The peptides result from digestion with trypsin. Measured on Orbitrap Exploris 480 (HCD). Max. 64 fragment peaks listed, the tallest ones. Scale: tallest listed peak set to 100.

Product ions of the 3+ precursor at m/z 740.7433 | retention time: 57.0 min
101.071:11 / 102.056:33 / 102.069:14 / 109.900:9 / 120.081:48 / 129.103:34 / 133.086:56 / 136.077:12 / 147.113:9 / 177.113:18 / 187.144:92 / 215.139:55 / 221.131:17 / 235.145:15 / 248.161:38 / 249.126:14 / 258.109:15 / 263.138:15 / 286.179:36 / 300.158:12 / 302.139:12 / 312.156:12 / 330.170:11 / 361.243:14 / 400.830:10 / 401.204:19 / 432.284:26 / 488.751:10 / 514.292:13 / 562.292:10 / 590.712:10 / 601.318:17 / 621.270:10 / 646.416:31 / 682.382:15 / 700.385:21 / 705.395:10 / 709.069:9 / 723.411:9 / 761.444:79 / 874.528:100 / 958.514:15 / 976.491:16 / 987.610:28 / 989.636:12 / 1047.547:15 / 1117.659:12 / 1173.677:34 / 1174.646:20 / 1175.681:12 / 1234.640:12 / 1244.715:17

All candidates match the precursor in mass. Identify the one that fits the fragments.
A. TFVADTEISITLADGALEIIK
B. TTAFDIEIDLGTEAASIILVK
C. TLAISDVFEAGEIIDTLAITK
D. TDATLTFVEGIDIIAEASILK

Choose C, TLAISDVFEAGEIIDTLAITK. Matched b and y ions by option: 3 for A, 1 for B, 16 for C and 2 for D.

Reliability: 99%
Peak annotations: 102.056 [immonium E], 120.081 [immonium F], 129.103 [y1-18], 147.113 [y1], 187.144 [a2], 215.139 [b2], 248.161 [y2], 258.109 [int EAG], 286.179 [b3], 300.158 [int GEI], 361.243 [y3], 401.204 [int DTLA], 432.284 [y4], 601.318 [b6], 646.416 [y6], 682.382 [b7-18], 700.385 [b7], 761.444 [y7], 874.528 [y8], 976.491 [b9], 987.610 [y9], 1047.547 [b10], 1173.677 [y11], 1244.715 [y12]